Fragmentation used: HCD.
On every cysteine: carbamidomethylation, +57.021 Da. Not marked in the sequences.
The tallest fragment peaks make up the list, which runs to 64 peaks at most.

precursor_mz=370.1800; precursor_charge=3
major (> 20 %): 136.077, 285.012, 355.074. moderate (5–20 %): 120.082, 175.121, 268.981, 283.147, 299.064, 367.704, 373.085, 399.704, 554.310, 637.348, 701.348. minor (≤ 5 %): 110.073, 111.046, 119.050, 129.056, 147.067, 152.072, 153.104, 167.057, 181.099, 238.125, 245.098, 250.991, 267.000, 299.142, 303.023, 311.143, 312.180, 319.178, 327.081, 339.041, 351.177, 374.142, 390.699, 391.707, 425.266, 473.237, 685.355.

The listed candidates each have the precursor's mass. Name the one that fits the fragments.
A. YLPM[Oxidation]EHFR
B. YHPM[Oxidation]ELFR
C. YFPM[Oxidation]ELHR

Answer: C

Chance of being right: 90%
Identified fragments:
110.073	H immonium
120.082	F immonium
136.077	Y immonium
175.121	y1
283.147	a2
311.143	b2
312.180	y2
319.178	y5-CH4SO 2+
351.177	y5 2+
367.704	y6-CH4SO 2+
374.142	internal-PM[Oxidation]E
390.699	y6-H2O 2+
399.704	y6 2+
425.266	y3
473.237	y7 2+
554.310	y4
637.348	y5-CH4SO
701.348	y5